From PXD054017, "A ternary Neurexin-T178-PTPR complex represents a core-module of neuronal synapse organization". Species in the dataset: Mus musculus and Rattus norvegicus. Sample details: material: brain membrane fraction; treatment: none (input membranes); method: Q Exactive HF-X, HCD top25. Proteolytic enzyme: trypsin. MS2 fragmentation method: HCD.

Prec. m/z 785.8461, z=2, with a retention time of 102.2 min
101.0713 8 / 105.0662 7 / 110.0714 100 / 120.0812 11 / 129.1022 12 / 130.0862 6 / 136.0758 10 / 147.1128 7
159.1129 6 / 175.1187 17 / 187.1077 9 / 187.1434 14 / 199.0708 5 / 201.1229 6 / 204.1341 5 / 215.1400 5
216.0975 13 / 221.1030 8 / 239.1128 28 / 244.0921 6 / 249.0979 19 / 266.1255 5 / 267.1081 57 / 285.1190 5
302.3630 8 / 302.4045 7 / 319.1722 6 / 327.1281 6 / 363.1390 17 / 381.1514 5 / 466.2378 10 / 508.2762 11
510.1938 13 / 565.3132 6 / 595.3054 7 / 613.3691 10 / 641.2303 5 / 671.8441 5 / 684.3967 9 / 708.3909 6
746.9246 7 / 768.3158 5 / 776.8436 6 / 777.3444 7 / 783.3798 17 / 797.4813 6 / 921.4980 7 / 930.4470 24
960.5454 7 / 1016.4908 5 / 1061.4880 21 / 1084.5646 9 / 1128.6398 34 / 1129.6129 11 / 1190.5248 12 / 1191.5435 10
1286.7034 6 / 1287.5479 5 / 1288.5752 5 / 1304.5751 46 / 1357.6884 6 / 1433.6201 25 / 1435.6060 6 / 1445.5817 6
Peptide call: HENEMFSMVFSGR, near certain
Modified residues: none; Cleavages seen: 10 of 12; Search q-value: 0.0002; From protein: V-type proton ATPase 116 kDa subunit a 1 (Atp6v0a1, Q9Z1G4); Precursor neutral mass: 1569.678 Da; Stretches of unproven order: S7-M8, S11-G12
Peaks accounted for: 110.0714 is H immonium | 120.0812 is F immonium | 175.1187 is y1 | 216.0975 is internal EN-28 | 239.1128 is a2 | 244.0921 is internal EN | 249.0979 is b2-18 | 267.1081 is b2 | 319.1722 is y3 | 363.1390 is b3-18 | 381.1514 is b3 | 466.2378 is y4 | 510.1938 is b4 | 565.3132 is y5 | 641.2303 is b5 | 783.3798 is y7 | 930.4470 is y8 | 1061.4880 is y9 | 1190.5248 is y10 | 1191.5435 is y10 13C | 1287.5479 is y11-17 | 1304.5751 is y11 | 1433.6201 is y12